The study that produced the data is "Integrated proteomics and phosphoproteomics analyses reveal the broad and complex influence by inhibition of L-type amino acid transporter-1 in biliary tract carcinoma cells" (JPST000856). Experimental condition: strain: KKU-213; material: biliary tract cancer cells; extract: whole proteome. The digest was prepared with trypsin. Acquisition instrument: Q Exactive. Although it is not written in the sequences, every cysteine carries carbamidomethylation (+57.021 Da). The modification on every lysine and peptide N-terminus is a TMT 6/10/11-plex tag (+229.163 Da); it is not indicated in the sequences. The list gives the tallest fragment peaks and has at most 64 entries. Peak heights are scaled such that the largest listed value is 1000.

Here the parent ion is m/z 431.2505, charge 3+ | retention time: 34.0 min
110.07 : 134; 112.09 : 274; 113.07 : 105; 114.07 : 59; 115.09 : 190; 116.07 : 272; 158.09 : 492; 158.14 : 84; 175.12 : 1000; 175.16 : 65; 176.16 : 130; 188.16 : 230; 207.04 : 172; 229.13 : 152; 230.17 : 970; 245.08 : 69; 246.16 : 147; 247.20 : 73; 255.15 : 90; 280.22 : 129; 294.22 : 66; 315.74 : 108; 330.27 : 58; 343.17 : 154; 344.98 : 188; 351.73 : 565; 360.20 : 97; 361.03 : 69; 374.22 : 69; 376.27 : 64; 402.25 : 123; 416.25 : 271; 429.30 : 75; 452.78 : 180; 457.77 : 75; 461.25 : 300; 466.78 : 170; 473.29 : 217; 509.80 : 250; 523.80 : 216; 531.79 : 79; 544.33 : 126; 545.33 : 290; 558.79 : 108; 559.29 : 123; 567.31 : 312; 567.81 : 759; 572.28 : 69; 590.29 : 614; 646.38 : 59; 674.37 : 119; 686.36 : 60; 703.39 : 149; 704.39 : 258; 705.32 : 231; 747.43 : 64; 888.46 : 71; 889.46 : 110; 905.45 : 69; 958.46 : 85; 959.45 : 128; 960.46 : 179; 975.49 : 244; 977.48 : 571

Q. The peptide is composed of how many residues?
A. Length: 7 residues.

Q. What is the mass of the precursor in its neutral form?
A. Computed: 1290.730 Da. Method: (m/z − 1.00728) × 3.

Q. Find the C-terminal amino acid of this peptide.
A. Arginine, symbol R.

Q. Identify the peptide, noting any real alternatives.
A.
1. KDETNAR, very strong, 99%

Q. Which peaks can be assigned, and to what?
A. 112.09 -> imm(R-NH3); 158.09 -> y1-NH3; 175.12 -> y1; 229.13 -> y2-NH3; 230.17 -> cleaved tag; 246.16 -> y2; 294.22 -> b1++; 343.17 -> y3-NH3; 351.73 -> b2++; 360.20 -> y3; 416.25 -> b3++; 457.77 -> b4-H2O++; 461.25 -> y4; 466.78 -> b4++; 523.80 -> b5++; 572.28 -> y5-H2O; 590.29 -> y5; 646.38 -> precursor++; 705.32 -> y6

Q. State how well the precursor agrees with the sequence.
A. The computed m/z is 431.2505; the error is therefore -0.1 ppm.

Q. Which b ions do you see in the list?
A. b1, b2, b3, b4 and b5.